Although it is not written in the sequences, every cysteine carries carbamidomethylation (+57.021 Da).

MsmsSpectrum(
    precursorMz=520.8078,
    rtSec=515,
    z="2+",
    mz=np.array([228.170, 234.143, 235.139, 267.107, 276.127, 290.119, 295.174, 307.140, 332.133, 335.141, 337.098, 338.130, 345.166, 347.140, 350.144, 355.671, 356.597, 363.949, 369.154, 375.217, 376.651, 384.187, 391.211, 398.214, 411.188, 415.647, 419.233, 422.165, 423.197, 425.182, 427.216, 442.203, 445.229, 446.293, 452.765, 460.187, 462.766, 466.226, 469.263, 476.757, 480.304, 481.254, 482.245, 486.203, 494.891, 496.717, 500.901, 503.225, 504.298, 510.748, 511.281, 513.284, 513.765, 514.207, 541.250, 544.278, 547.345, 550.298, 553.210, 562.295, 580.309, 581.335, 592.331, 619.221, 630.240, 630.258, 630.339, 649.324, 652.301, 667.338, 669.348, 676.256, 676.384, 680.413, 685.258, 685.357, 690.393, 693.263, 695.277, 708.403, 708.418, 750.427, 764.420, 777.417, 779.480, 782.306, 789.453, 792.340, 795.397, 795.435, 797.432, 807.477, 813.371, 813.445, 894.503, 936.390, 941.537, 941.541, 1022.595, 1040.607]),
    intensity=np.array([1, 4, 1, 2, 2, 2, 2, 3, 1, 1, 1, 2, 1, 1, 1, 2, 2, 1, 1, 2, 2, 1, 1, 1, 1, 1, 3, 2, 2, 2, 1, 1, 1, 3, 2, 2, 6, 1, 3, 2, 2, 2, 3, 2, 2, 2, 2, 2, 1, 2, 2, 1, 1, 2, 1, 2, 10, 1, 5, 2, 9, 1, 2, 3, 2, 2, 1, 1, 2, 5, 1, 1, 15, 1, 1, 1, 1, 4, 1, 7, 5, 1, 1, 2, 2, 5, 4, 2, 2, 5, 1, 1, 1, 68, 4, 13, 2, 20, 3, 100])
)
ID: VKHETIVSK
P(correct): 99%
Not ruled out: -
PTMs: none
Formula: C46H81N13O14
Calculated monoisotopic mass: 1039.6026 Da
Precursor mass error: -1.5 ppm
Explained intensity: 59%
Cleavages seen: 8 of 8
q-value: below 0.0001
Protein match: M28-family zinc peptidase (CCNA_03205, A0A0H3CE84)
Organism: Caulobacter vibrioides
Residues whose order the peaks leave open: none
Annotated peaks: 228.170: b2 | 234.143: y2 | 446.293: y4 | 462.766: y8-NH3^2 | 547.345: y5 | 676.384: y6 | 690.393: b6-H2O | 708.403: b6 | 779.480: a7 | 789.453: b7-H2O | 795.435: y7-H2O | 807.477: b7 | 813.445: y7 | 894.503: b8 | 941.541: y8 | 1040.607: precursor

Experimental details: The sample comes from Caulobacter vibrioides NA1000. Experimental condition: strain: NA1000; medium: PYE. The protease here was trypsin. The experiment used timsTOF Pro as its mass spectrometer.